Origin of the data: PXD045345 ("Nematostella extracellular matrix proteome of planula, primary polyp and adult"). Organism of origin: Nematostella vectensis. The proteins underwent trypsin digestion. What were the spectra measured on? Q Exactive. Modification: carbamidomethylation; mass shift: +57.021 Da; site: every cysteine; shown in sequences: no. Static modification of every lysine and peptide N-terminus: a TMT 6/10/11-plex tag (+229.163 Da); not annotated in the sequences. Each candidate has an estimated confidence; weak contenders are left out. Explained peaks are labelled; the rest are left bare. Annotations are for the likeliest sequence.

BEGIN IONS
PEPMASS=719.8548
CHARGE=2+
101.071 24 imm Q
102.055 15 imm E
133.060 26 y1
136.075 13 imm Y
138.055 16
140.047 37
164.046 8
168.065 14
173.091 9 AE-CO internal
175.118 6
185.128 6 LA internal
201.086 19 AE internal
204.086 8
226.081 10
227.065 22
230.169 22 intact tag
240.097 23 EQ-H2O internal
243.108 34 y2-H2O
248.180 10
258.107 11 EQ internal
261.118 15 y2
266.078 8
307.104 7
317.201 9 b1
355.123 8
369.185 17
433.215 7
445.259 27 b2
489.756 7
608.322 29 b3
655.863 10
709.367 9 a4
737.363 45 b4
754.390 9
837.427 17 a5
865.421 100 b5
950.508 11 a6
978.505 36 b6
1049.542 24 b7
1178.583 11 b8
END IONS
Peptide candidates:
1. SQYEQLAEQN [99%]
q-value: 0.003 | Organism: Homo sapiens | Observed mass: 1437.695 Da | Termini: one end was not made by the enzyme | Order not shown by the fragments: none